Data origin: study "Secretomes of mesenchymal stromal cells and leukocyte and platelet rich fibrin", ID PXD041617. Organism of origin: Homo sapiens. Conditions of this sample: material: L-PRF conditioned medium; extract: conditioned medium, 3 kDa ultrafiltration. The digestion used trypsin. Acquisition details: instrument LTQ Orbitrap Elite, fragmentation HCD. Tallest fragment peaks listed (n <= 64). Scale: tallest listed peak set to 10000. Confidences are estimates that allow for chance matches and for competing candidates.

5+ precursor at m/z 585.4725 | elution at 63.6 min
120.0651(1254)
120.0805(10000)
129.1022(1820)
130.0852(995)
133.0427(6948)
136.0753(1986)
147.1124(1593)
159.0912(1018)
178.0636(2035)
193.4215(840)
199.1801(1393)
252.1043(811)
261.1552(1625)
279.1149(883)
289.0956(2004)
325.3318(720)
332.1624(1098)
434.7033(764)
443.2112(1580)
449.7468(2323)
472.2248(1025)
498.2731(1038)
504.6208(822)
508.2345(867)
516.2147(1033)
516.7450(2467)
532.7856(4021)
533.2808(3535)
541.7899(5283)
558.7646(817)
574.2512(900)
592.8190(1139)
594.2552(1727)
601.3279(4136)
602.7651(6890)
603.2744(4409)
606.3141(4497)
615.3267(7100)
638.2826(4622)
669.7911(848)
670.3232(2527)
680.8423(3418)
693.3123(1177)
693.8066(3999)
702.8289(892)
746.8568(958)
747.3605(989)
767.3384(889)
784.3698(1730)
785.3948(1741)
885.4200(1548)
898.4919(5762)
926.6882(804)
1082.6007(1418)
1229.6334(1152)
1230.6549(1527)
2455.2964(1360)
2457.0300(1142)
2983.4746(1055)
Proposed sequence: GSTFHRVIPSFMC[Carbamidomethyl]QAGDFTNHNGTGGK (0.99)
Modifications: carbamidomethylation on C13
Molecular formula: C125H187N39O39S2
Mass error: -1.0 ppm
Matched intensity: 74%
Backbone bonds with an ion: 15 of 26
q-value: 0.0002
Protein match: Peptidyl-prolyl cis-trans isomerase F, mitochondrial (PPIF, P30405)
Taxon: Homo sapiens
Residues whose order the peaks leave open: G1-V7, C13-Q14, H21-T24
Peak labels: {"147.1124": "y1", "261.1552": "y3", "670.3232": "y7", "784.3698": "y8", "885.4200": "y9", "443.2112": "y9++", "516.7450": "y10++", "574.2512": "y11++", "602.7651": "y12++", "638.2826": "y13++", "785.3948": "b7", "898.4919": "b8", "449.7468": "b8++", "498.2731": "b9++", "541.7899": "b10++", "1229.6334": "b11", "615.3267": "b11++", "680.8423": "b12++", "129.1022": "y1-H2O", "130.0852": "y1-NH3", "767.3384": "y8-NH3", "434.7033": "y9-NH3++", "508.2345": "y10-NH3++", "594.2552": "y12-NH3++", "693.3123": "y14-H2O++", "693.8066": "y14-NH3++", "532.7856": "b10-H2O++", "533.2808": "b10-NH3++", "606.3141": "b11-H2O++", "279.1149": "internal-FM", "289.0956": "internal-C[Carbamidomethyl]Q", "332.1624": "internal-PSF", "120.0805": "imm(F)", "133.0427": "imm(C(cam))"}